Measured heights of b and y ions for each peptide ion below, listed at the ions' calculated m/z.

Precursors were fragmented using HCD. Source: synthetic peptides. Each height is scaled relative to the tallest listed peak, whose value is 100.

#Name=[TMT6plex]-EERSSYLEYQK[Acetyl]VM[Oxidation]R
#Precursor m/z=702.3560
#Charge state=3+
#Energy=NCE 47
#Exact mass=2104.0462
# m/z (Th)	Abund	annotation
175.119	100.0	y1
322.154	1.0	y2
322.682	23.0	b3^2
359.213	36.0	b1
366.198	4.0	b4^2
409.714	9.0	b5^2
488.255	20.0	b2
491.246	14.0	b6^2
547.788	11.0	b7^2
612.309	31.0	b8^2
644.357	3.0	b3
693.841	6.0	b9^2
731.389	2.0	b4
757.870	6.0	b10^2
842.923	1.0	b11^2
981.484	3.0	b6
1094.568	2.0	b7
1223.611	7.0	b8

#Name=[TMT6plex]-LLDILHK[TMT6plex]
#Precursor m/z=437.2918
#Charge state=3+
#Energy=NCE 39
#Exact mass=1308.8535
# m/z (Th)	Abund	annotation
257.171	56.0	y2^2
313.713	6.0	y3^2
343.254	11.0	b1
370.255	1.0	y4^2
376.276	51.0	y1
456.338	9.0	b2
513.335	44.0	y2
571.365	100.0	b3
626.419	5.0	y3
684.449	21.0	b4
797.533	5.0	b5

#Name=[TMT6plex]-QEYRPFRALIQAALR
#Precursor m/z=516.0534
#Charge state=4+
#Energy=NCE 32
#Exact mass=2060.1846
# m/z (Th)	Abund	annotation
175.119	10.0	y1
487.271	40.0	b2
525.647	100.0	y13^3
592.004	10.0	b13^3
628.385	20.0	y11^2
629.698	10.0	b14^3

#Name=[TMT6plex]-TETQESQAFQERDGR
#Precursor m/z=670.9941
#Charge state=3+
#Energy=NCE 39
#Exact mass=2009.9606
# m/z (Th)	Abund	annotation
175.119	18.0	y1
232.140	100.0	y2
252.138	9.0	y4^2
316.659	1.0	y5^2
331.218	14.0	b1
347.167	20.0	y3
454.223	2.0	y7^2
460.260	34.0	b2
489.741	2.0	y8^2
503.268	1.0	y4
553.771	1.0	y9^2
561.308	27.0	b3
597.286	7.0	y10^2
632.311	2.0	y5
689.367	26.0	b4
760.370	1.0	y6
776.361	3.0	y13^2
818.409	17.0	b5
832.908	1.0	b12^2
840.882	1.0	y14^2
890.421	14.0	b13^2
905.441	8.0	b6
907.438	1.0	y7
918.932	2.0	b14^2
1033.500	4.0	b7
1104.537	3.0	b8
1551.715	1.0	y13

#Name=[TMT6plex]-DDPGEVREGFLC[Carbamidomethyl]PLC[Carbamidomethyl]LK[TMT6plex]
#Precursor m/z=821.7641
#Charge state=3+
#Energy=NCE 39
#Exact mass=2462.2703
# m/z (Th)	Abund	annotation
345.197	27.0	b1
376.276	28.0	y1
460.224	100.0	b2
489.360	16.0	y2
499.759	3.0	b7^2
592.791	2.0	b9^2
614.298	5.0	b4
640.359	2.0	y8^2
649.390	18.0	y3
666.325	2.0	b10^2
722.867	3.0	b11^2
743.341	18.0	b5
762.474	3.0	y4
802.882	4.0	b12^2
811.441	1.0	y11^2
842.409	4.0	b6
851.409	3.0	b13^2
859.527	22.0	y5
860.976	12.0	y12^2
907.951	3.0	b14^2
987.966	2.0	b15^2
1002.534	38.0	y15^2
1019.558	7.0	y6
1060.047	2.0	y16^2
1336.732	2.0	y9
1849.987	5.0	y13